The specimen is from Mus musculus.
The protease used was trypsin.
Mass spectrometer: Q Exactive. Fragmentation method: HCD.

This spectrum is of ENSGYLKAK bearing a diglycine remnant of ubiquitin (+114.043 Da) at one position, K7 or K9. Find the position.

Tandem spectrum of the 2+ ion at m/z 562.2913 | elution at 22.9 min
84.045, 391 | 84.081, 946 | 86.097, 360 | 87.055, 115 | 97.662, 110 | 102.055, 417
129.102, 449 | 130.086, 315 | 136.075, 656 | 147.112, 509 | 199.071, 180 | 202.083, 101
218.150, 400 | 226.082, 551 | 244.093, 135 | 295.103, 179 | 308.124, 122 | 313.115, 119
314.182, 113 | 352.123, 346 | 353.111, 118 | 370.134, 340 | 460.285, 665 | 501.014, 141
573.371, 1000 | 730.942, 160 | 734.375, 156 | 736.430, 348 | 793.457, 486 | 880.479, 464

The site is K7, and the peptide is written ENSGYLK[GG]AK. Evidence: y1 at 147.112 and y2 at 218.150. Fits K7. Does not fit K9.

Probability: 99%
Peak labels: {"immonium E-H2O": 84.045, "immonium K-NH3": 84.081, "immonium L/I": 86.097, "immonium N": 87.055, "a1": 102.055, "y1-H2O": 129.102, "y1-NH3": 130.086, "immonium Y": 136.075, "y1": 147.112, "int(NS)": 202.083, "y2": 218.150, "b2-H2O": 226.082, "b2": 244.093, "int(SGY)": 308.124, "b3-H2O": 313.115, "int(K[GG]A)": 314.182, "b4-H2O": 370.134, "y3": 460.285, "y4": 573.371, "y5": 736.430, "y6": 793.457, "y7": 880.479}